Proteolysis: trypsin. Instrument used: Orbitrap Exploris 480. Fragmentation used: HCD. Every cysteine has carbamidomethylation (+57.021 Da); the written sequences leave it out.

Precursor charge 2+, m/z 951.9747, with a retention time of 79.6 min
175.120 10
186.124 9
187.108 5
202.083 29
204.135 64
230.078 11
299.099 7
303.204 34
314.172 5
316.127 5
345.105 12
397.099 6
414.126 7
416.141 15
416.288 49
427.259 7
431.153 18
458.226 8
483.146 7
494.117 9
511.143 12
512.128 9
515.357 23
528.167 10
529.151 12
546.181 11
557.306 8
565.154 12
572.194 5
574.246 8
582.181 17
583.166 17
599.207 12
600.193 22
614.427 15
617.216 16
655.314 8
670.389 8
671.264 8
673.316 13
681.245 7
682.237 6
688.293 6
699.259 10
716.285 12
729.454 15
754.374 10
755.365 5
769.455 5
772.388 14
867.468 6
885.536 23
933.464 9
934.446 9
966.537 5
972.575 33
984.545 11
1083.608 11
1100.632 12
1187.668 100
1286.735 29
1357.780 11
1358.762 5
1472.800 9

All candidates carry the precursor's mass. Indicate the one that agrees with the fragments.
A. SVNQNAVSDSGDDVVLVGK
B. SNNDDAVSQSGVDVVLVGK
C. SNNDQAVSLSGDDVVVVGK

Answer: B

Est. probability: 0.99
Peak identities:
- 204.135: y_2+
- 303.204: y_3+
- 416.288: y_4+
- 515.357: y_5+
- 614.427: y_6+
- 729.454: y_7+
- 885.536: y_9+
- 972.575: y_10+
- 1100.632: y_11+
- 1187.668: y_12+
- 1286.735: y_13+
- 1357.780: y_14+
- 1472.800: y_15+
- 202.083: b_2+
- 316.127: b_3+
- 431.153: b_4+
- 546.181: b_5+
- 617.216: b_6+
- 716.285: b_7+
- 186.124: y_2-H2O+
- 187.108: y_2-NH3+
- 1083.608: y_11-NH3+
- 670.389: y_14-H2O++
- 299.099: b_3-NH3+
- 414.126: b_4-NH3+
- 528.167: b_5-H2O+
- 529.151: b_5-NH3+
- 599.207: b_6-H2O+
- 600.193: b_6-NH3+
- 699.259: b_7-NH3+
- 688.293: a_7+
- 230.078: internal-ND
- 314.172: internal-VDV
- 345.105: internal-NDD
- 416.141: internal-NDDA
- 427.259: internal-DVVL